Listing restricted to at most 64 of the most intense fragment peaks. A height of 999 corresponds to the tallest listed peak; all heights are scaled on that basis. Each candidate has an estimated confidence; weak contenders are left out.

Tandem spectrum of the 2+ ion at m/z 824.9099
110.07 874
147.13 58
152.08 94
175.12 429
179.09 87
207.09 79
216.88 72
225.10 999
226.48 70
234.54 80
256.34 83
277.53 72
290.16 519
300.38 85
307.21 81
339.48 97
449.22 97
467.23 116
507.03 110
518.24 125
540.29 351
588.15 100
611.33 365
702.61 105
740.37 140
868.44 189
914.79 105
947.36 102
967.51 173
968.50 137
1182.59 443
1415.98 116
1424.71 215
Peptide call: HSLESQVQEAHLDR - 99%
Modifications: none; Molecular formula: C68H109N23O25; From protein: Coiled-coil domain-containing protein 180 (CCDC180, Q9P1Z9); Protein positions: 554-567; Organism: Homo sapiens; Measured neutral mass: 1647.805 Da
Identified fragments: 175.12 y1 +R, 540.29 y4 +HLD, 611.33 y5 +A, 740.37 y6 +E, 868.44 y7 +Q, 967.51 y8 +V, 1182.59 y10 +SQ, 1424.71 y12 +LE, 225.10 b2 +HS, 467.23 b4 +LE, 207.09 b2-18, 449.22 b4-18, 110.07 imm(H)

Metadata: This sample is of Homo sapiens origin. Digested with trypsin. The experiment used HCD for fragmentation.